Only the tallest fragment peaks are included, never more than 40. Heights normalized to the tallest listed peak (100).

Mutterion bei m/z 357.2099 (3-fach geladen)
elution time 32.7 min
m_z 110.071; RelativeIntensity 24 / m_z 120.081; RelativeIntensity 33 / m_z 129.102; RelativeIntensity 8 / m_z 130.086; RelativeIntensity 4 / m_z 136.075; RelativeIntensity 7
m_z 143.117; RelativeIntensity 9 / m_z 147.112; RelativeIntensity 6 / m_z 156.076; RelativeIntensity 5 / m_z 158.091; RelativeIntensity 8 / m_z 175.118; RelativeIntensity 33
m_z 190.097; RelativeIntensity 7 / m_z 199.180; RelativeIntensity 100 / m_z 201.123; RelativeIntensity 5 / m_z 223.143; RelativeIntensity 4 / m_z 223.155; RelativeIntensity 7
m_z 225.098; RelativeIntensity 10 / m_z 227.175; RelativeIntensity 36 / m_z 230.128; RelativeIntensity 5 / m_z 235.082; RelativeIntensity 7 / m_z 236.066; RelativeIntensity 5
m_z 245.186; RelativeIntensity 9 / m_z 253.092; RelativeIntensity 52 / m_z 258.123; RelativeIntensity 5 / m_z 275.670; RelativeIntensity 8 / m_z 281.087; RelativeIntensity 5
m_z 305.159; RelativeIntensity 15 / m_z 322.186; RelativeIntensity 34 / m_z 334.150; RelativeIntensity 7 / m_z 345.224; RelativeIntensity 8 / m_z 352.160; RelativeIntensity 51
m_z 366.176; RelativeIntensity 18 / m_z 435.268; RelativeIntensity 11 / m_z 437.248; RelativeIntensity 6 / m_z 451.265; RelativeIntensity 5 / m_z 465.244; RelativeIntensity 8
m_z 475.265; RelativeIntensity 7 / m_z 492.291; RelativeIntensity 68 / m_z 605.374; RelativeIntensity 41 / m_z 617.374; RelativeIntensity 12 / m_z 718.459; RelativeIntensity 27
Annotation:
y1	175.118
y2	322.186
y3	435.268
y4	492.291
y5	605.374
y6	718.459
b3	352.160
b4	465.244
y1-17	158.091
y2-17	305.159
y4-17	475.265
b3-18	334.150
a4	437.248
int II-28	199.180
int DH-28	225.098
int II	227.175
int DH	253.092
int DHI	366.176
imm(H)	110.071
imm(F)	120.081
Peptide call: VDHIIGLFR (99%)
PTMs: none
Chemical formula: C50H80N14O12
Monoisotopic mass: 1068.6080 Da
Share of listed intensity explained: 82%
Cleavages seen: 6 of 8
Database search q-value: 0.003
Measured neutral mass: 1068.608 Da

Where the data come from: Sample conditions: organism: Homo sapiens; material: ancient dental calculus; protein fraction: insoluble (GuHCl). Digestion was done with trypsin.